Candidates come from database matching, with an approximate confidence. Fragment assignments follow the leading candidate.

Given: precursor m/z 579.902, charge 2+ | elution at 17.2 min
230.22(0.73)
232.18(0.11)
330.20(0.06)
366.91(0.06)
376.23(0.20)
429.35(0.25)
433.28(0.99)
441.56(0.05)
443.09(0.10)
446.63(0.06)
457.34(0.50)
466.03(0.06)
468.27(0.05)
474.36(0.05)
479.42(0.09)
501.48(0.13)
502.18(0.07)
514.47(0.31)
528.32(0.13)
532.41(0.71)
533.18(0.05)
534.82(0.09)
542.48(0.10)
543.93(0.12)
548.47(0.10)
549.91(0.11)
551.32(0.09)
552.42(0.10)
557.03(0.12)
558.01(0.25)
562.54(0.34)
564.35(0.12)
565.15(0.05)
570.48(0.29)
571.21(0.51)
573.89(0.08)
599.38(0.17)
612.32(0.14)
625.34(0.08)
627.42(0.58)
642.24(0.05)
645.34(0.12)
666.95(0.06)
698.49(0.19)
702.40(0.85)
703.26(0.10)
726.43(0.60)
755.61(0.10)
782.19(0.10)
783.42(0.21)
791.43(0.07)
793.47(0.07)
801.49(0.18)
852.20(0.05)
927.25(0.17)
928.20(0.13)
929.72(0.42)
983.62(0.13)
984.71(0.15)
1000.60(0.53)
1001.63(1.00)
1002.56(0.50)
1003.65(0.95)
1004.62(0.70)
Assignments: 376.23 (y1) | 433.28 (y2) | 532.41 (y3) | 645.34 (y4) | 702.40 (y5) | 801.49 (y6) | 457.34 (b2) | 514.47 (b3) | 627.42 (b4) | 726.43 (b5) | 783.42 (b6) | 330.20 (a1) | 429.35 (a2) | 599.38 (a4) | 698.49 (a5) | 571.21 (precursor-H2O²⁺) | 703.26 (y5+i)
Peptide: K[TMT6plex]VGIVGK[TMT6plex] [90%]
Modified residues: a TMT 6/10/11-plex tag on K1 and a TMT 6/10/11-plex tag on K7
Elemental formula: C48[13C]8H101N11[15N]2O12
Calculated monoisotopic mass: 1157.7902 Da
Intensity explained: 42%
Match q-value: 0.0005
Measured neutral mass: 1157.789 Da
Order taken from the database: none

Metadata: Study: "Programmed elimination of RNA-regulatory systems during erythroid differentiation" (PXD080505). The study covers Homo sapiens and Mus musculus. Experimental condition: material: sorted blood reticulocytes; method: TMT multiplexed, SPS-MS3 with FAIMS; fraction: BPRP fraction 01. The proteins had been digested by trypsin. Fragmentation = CID. Fragment tolerance: 0.5 m/z.